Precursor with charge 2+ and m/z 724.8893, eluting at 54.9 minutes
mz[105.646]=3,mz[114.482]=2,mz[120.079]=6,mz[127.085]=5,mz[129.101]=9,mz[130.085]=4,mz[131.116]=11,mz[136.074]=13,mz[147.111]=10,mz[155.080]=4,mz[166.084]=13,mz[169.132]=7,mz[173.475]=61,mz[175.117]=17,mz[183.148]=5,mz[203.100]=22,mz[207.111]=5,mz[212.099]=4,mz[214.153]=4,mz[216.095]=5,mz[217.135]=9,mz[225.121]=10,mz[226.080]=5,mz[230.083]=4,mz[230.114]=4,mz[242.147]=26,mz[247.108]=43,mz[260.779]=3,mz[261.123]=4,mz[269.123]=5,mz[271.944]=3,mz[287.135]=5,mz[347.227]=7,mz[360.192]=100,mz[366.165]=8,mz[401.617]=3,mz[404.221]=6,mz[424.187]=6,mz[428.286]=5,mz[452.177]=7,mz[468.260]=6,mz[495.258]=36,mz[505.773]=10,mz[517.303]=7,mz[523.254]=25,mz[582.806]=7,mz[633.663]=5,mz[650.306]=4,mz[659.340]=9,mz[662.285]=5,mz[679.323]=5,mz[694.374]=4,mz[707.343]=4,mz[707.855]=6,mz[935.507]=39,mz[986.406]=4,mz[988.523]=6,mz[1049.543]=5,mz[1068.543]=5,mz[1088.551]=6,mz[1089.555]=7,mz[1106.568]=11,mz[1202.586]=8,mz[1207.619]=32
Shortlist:
- IQTGNPNYTLSIK (0.99)
PTMs: none; Explained intensity: 28%; Cleavages seen: 6 of 12; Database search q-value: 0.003; Order not fixed by the main ion series: I1-Q2, P6-L10, S11-I12
Labelled peaks:
935.51 y8
1207.62 y11
242.15 b2
136.07 imm(Y)
1106.57 y10
147.11 y1
225.12 b2-NH3
659.34 y12-H2O++
129.10 y1-H2O
1089.56 y10-NH3
347.23 y3
468.26 y8++
1088.55 y10-H2O
269.12 internal GNP
1049.54 y9
130.09 y1-NH3
707.34 b7-H2O
214.15 a2

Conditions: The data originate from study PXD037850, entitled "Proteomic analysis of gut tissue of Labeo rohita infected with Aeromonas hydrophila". Taxonomy: Labeo rohita. Conditions of this sample: material: intestine tissue; treatment: vehicle (PBS injection); time: 48 hours post infection. For digestion, trypsin was used. Mass spectrometer: Orbitrap Fusion. Fragmentation method: HCD.